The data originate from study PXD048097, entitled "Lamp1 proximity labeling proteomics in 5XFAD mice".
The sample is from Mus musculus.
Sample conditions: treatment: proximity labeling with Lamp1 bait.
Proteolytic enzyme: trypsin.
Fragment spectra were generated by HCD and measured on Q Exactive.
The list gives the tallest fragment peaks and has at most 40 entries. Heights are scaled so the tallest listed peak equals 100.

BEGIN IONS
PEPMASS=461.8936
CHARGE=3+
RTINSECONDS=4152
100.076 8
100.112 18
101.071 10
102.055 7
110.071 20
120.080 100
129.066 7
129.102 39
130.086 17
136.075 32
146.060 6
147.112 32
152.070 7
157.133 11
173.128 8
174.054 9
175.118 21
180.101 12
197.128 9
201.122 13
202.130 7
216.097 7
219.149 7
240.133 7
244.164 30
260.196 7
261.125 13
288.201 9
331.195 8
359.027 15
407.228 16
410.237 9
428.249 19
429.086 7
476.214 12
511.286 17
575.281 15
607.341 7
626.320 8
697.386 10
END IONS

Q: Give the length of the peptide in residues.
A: Peptide length = 12 residues.

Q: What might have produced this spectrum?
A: IM[Oxidation]NTFSVM[Oxidation]PSPK
ID confidence: high

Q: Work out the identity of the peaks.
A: y1 147.112, y2 244.164, y3 331.195, y4 428.249, y5 575.281, b2 261.125, b4 476.214, y1-H2O 129.102, y1-NH3 130.086, y4-H2O 410.237, y5-CH4SO 511.286, y7-CH4SO 697.386, b2-CH4SO 197.128, internal NT 216.097, Imm-F 120.080

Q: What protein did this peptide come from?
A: Tubulin beta-6 chain (Tubb6, Q922F4), residues 163 to 174 (shared; other genes: 2).